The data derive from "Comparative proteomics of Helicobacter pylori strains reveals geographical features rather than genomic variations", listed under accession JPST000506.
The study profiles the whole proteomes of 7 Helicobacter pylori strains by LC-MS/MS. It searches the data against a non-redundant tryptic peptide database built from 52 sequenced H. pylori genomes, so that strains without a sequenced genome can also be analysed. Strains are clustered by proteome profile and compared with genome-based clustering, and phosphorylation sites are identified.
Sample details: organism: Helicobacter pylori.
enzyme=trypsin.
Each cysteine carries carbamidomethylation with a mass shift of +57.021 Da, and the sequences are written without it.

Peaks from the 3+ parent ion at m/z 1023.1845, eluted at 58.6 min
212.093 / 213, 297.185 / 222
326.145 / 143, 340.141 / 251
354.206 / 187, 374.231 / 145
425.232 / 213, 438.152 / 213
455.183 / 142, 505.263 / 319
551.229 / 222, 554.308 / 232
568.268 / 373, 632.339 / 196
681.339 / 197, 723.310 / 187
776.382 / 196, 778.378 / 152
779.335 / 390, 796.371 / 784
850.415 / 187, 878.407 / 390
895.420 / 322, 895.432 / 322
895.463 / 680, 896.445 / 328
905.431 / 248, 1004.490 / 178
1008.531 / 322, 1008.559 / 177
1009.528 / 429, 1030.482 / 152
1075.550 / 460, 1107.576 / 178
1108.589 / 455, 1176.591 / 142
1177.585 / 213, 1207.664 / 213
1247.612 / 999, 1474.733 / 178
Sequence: [+42.0106]-MDQEILDVLIVGAGPGGIATAVECEIAGVK
Confidence: 60%
Observed mass: 3066.532 Da
Matched peaks: y4+ 374.231; y7+ 776.382; y18++ 850.415; y8+ 905.431; y9+ 1004.490; y10+ 1075.550; y11+ 1176.591; y12+ 1247.612; y15+ 1474.733